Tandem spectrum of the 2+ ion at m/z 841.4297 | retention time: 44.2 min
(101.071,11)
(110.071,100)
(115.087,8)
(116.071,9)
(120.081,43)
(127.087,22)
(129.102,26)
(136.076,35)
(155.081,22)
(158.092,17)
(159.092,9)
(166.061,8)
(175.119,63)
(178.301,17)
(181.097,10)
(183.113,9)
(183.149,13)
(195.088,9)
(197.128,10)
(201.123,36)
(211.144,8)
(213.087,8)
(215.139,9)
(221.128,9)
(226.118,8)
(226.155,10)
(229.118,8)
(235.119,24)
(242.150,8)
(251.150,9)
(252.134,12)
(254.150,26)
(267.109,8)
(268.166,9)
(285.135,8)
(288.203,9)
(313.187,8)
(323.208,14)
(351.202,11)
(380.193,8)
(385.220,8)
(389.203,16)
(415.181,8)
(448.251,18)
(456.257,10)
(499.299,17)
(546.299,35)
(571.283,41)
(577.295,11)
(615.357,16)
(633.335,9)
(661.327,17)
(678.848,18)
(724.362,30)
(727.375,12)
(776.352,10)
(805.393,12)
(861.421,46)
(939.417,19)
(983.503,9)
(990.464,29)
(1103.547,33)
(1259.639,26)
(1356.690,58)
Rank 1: DLPPGVLEHFETATR
Confidence in the match: confident, 99%
Could also be: none
Chemical formula: C75H116N20O24; Calculated mass: 1680.8471 Da; Explained intensity: 58%; Backbone bonds with an ion: 10 of 14; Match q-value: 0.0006; Observed mass: 1680.845 Da; Cleavage: one end was not made by the enzyme; Residues the ladder does not order: D1-L2, G5-V6, T12-T14
Identified fragments: imm. H at 110.071; y1 at 175.119; y12 at 1356.690; y7 at 861.421; imm. F at 120.081; a2 at 201.123; y9 at 1103.547; y6 at 724.362; y8 at 990.464; int(PGV) at 254.150; y11 at 1259.639; int(PG) at 155.081; int(PG-CO) at 127.087; y4 at 448.251; y12++ at 678.848; y1-NH3 at 158.092; int(LP-CO) at 183.149; y13++ at 727.375; int(PPG) at 252.134; int(PPGV) at 351.202; y5 at 577.295; int(PGVLEH) at 633.335; int(HF) at 285.135; b2 at 229.118; int(LEH) at 380.193; int(LP) at 211.144; int(EH) at 267.109

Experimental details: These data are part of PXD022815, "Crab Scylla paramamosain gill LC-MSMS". The sample under study is from Scylla paramamosain. enzyme=trypsin. The instrument was Orbitrap Fusion Lumos, and the fragmentation method was HCD.